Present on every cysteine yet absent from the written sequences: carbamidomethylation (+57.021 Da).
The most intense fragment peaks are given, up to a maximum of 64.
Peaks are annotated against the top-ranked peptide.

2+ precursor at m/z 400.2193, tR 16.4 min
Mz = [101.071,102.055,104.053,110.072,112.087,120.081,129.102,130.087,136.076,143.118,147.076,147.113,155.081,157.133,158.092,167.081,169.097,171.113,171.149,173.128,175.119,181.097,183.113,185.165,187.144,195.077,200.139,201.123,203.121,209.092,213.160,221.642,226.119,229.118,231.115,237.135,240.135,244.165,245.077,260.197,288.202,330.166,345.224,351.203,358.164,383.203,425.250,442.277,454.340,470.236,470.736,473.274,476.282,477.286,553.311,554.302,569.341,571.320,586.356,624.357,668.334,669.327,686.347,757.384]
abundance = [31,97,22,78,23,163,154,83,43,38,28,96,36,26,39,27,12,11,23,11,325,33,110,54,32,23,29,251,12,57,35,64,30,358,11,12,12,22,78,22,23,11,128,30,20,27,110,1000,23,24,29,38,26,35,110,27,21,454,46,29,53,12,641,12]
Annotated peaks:
175.12	y1 +R
288.20	y2 +L
345.22	y3 +G
442.28	y4 +P
221.64	y4 2+
571.32	y5 +E
686.35	y6 +D
229.12	b2 +ID
358.16	b3 +E
158.09	y1-NH3
425.25	y4-NH3
553.31	y5-H2O
668.33	y6-H2O
669.33	y6-NH3
201.12	a2
330.17	a3
143.12	internal-GL-CO
155.08	internal-PG
171.11	internal-GL
245.08	internal-DE
102.06	imm(E)
112.09	imm(R-NH3)
Match: IDEPGLR, probability 99%
Elemental formula: C34H58N10O12
Error: +0.6 ppm
Explained intensity: 70%
Cleavages seen: 6 of 6
Taxon: Homo sapiens
Precursor neutral mass: 798.424 Da
Order not fixed by the main ion series: none

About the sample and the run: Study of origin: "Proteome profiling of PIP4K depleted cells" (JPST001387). Species sampled: Homo sapiens. Recorded for this sample: strain: U2OS; material: cells. The proteins were cleaved with trypsin. Mass spectrometer: Q Exactive.